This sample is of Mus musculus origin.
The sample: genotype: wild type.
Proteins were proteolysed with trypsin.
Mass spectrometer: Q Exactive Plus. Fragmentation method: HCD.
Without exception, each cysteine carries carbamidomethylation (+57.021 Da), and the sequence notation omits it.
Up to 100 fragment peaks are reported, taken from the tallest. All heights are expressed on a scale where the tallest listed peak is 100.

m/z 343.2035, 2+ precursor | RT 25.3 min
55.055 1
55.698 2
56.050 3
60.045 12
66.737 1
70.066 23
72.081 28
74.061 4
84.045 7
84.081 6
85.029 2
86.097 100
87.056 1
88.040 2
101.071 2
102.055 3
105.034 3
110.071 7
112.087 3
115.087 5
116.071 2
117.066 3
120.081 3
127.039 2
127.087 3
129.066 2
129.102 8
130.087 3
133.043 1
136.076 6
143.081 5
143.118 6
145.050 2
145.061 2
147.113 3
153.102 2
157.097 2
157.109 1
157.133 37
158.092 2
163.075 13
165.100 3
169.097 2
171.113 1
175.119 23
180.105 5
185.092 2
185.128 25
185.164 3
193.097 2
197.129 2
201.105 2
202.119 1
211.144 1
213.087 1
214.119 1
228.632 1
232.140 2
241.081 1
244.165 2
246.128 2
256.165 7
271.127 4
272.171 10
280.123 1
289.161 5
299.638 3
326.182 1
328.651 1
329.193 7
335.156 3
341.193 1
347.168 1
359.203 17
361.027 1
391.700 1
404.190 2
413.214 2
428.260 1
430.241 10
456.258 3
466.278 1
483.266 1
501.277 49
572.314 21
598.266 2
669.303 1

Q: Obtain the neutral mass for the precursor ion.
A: 684.392 Da, i.e. (m/z − 1.00728) × 2.

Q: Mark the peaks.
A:
175.119 → y1
359.203 → y3
430.241 → y4
501.277 → y5
572.314 → y6
185.128 → b2
256.165 → b3
157.109 → y1-H2O
158.092 → y1-NH3
341.193 → y3-H2O
413.214 → y4-NH3
483.266 → y5-H2O
157.133 → a2
115.087 → internal-AA-CO
143.081 → internal-AA
157.097 → internal-PS-CO
169.097 → internal-AP
185.092 → internal-PS
214.119 → internal-AAA
60.045 → S immonium
70.066 → P immonium
86.097 → L/I immonium
112.087 → R-NH3 immonium

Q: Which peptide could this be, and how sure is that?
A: LAAAPSR (confidence 99%)

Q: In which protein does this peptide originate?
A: A-type voltage-gated potassium channel KCND2 (Kcnd2, Q9Z0V2), residues 248 to 254.

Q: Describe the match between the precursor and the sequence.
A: m/z calculated: 343.2032. Resulting error: +0.8 ppm.